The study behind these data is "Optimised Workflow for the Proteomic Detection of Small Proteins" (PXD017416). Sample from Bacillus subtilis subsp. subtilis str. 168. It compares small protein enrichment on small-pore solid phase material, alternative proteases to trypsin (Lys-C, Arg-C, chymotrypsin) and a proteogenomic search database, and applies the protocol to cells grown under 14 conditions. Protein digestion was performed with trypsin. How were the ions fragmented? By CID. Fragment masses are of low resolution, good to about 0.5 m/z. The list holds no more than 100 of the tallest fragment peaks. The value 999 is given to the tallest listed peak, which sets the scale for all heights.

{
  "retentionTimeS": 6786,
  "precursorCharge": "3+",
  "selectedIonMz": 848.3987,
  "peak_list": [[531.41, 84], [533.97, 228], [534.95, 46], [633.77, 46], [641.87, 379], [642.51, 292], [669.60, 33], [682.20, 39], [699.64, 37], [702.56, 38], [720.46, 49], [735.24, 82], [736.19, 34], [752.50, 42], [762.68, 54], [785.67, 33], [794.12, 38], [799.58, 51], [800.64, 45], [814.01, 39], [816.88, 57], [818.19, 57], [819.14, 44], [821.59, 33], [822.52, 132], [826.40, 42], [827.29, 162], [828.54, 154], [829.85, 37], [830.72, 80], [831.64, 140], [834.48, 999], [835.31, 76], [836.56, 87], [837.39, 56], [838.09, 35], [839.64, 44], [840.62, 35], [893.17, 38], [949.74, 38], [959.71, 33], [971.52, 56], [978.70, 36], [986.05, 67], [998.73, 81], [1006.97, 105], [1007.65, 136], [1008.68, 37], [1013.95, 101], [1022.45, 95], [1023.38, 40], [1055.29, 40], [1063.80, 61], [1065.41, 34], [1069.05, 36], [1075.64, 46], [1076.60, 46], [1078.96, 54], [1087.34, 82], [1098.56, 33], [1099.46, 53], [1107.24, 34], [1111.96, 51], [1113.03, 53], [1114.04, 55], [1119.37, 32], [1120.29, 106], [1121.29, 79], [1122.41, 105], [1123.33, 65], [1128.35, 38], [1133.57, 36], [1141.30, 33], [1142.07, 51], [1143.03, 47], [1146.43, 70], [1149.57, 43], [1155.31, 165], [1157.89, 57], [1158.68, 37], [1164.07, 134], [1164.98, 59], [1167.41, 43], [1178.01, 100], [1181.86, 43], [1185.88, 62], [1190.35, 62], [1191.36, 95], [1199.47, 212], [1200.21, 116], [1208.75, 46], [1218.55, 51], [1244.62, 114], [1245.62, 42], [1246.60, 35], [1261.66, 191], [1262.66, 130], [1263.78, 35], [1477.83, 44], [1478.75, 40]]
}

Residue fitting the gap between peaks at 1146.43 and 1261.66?
The peaks are 115.23 apart, matching aspartate (D) with residue mass 115.03.

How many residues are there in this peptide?
Residues: 22.

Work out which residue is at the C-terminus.
Lysine, i.e. K.

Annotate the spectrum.
531.41 y5, 533.97 y9^2, 641.87 y11^2, 735.24 y13^2, 1006.97 b17^2, 1022.45 y18^2, 1120.29 b19^2, 1122.41 y20^2, 1146.43 b10, 1199.47 b21^2, 1261.66 b11, 1262.66 b11 isotope

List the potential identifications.
(+43.01)-WAAETGRMEADTDTYRDLLSAK [probable, 85%]

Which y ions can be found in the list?
y5, y9, y11, y13, y18 and y20.

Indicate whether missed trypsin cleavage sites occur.
The peptide has 2, after R7 and R16.

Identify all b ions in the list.
b10, b11, b17, b19 and b21.

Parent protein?
Galactose-1-phosphate uridylyltransferase (galT, P39575), residues 65 to 86.